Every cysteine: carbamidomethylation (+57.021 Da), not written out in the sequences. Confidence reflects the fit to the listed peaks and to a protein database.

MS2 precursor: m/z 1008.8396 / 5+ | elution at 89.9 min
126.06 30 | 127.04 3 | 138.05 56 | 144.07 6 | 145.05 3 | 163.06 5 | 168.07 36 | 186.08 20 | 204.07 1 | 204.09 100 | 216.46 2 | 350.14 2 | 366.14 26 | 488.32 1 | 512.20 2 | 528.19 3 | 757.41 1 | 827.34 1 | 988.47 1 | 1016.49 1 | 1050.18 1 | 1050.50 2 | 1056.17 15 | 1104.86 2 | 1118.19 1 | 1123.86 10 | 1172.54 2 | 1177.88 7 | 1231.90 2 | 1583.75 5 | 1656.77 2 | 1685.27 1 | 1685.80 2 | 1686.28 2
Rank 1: unidentified
Observed mass: 5039.162 Da

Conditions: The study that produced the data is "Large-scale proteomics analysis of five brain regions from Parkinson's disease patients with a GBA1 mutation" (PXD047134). Sample from Homo sapiens. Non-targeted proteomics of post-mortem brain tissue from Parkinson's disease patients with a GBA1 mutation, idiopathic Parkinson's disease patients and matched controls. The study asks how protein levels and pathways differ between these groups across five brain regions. Proteins were subjected to digestion with trypsin. Acquisition: HCD on Q Exactive HF.